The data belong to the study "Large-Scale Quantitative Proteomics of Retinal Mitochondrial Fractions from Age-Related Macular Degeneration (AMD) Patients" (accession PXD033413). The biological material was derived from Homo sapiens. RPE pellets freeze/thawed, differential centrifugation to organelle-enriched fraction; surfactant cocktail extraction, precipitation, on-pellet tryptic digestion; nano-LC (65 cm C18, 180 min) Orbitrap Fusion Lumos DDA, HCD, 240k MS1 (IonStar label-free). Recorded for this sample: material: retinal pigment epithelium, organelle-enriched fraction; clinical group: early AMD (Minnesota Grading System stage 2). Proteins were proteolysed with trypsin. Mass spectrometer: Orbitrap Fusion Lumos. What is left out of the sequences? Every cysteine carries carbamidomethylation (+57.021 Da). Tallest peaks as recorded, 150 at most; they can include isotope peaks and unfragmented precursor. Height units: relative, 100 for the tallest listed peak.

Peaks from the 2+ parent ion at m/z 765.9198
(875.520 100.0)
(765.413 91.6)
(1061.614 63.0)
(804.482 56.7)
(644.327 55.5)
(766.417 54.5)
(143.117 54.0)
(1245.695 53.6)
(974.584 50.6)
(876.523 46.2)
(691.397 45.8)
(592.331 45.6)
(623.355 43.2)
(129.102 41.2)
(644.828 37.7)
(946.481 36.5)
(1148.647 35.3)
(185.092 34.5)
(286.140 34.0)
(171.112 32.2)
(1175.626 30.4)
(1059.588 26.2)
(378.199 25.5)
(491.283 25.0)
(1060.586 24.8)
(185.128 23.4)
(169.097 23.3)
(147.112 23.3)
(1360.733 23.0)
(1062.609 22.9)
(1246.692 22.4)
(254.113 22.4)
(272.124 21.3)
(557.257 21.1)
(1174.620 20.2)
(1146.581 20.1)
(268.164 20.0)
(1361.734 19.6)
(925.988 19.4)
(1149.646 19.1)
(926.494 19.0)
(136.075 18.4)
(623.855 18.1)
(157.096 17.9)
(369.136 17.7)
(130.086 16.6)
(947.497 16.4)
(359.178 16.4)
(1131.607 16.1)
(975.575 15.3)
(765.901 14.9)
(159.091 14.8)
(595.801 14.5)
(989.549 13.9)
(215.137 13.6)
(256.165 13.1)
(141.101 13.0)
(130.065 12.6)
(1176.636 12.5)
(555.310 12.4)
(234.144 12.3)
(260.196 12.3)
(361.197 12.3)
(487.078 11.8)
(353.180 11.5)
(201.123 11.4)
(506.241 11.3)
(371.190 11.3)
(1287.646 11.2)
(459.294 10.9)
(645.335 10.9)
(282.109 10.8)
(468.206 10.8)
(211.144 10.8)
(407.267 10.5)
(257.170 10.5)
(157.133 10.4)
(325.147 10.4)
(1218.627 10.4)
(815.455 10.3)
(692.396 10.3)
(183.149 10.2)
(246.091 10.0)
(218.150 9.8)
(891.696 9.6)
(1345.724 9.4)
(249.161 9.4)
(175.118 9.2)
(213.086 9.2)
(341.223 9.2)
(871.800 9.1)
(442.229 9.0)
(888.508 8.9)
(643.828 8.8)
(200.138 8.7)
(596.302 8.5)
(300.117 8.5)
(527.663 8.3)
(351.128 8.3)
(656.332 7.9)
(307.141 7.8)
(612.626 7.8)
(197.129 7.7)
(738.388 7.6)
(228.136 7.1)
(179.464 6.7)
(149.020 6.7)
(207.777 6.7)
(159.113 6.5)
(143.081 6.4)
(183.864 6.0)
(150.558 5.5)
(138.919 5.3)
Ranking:
- AVDPSSVALVTLGSSK [secure, 99%]
Modifications: none
Chemical formula: C66H115N17O24
Precursor error: -3.3 ppm
Intensity explained: 53%
Bonds covered: 13 of 15
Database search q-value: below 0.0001
Protein: Nuclear pore membrane glycoprotein 210 (NUP210, Q8TEM1)
Position in protein: 645-660
Species: Homo sapiens
Fragment assignments:
* 129.10 = y1-H2O
* 130.09 = y1-NH3
* 143.12 = a2
* 147.11 = y1
* 157.10 = internal-PS-CO
* 157.13 = internal-AL-CO
* 171.11 = b2
* 185.09 = internal-PS
* 185.13 = internal-AL
* 197.13 = internal-TL-H2O
* 201.12 = internal-VT
* 213.09 = internal-DP
* 215.14 = internal-TL
* 234.14 = y2
* 254.11 = internal-PSS-H2O
* 272.12 = internal-PSS
* 282.11 = internal-DPS-H2O
* 286.14 = b3
* 300.12 = internal-DPS
* 371.19 = internal-PSSV
* 378.20 = y4
* 442.23 = internal-PSSVA
* 491.28 = y5
* 555.31 = internal-PSSVAL
* 557.26 = b6
* 592.33 = y6
* 623.36 = y13 2+
* 623.86 = y13 2+ 13C
* 656.33 = b7
* 691.40 = y7
* 692.40 = y7 13C
* 804.48 = y8
* 875.52 = y9
* 876.52 = y9 13C
* 974.58 = y10
* 1061.61 = y11
* 1062.61 = y11 13C
* 1148.65 = y12
* 1149.65 = y12 13C
* 1245.70 = y13
* 1246.69 = y13 13C
* 1360.73 = y14
* 1361.73 = y14 13C